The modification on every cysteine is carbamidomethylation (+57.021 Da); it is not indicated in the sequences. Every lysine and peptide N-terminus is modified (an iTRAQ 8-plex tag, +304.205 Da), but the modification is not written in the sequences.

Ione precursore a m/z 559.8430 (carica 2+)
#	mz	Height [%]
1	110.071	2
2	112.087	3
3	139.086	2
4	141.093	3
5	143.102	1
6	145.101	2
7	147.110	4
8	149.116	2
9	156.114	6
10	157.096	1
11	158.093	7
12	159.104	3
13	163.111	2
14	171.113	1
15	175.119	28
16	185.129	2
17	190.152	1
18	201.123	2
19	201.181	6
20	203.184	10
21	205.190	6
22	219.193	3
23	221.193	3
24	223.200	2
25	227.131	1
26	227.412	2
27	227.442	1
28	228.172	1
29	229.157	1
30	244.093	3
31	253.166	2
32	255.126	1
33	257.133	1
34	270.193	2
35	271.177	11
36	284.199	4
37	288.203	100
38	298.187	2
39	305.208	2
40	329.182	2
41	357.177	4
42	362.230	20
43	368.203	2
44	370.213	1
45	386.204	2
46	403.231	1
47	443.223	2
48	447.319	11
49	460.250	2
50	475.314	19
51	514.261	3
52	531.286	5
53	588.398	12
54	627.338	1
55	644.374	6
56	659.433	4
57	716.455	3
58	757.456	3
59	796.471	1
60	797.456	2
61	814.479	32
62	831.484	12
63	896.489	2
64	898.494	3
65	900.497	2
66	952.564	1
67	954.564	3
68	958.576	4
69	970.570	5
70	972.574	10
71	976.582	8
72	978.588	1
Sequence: GLLAGDLR
Estimated probability: 99%
Close rivals: none
Modified residues: only the fixed ones
Elemental formula: C42[13C]7H87N14[15N]O14
Theoretical neutral mass: 1117.6762 Da
Precursor mass error: -4.3 ppm
Backbone bonds with an ion: 7 of 7
Observed mass: 1117.671 Da
Order not shown by the fragments: none
Fragment ions:
112.087  imm(R-NH3)
158.093  y(1)-NH3
175.119  y(1)
185.129  internal LA
244.093  internal AGD
270.193  y(2)-H2O
271.177  y(2)-NH3
288.203  y(2)
357.177  internal LAGD
362.230  b(1)
386.204  y(3)-NH3
403.231  y(3)
443.223  y(4)-NH3
447.319  a(2)
460.250  y(4)
475.314  b(2)
514.261  y(5)-NH3
531.286  y(5)
588.398  b(3)
627.338  y(6)-NH3
644.374  y(6)
659.433  b(4)
716.455  b(5)
757.456  y(7)
831.484  b(6)

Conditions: The sample was prepared from Capra hircus. Recorded for this sample: strain: Anhui white goat; material: ovary; itraq mix: prepubertal and pubertal ovaries. Digest: trypsin. The experiment used Q Exactive HF as its mass spectrometer.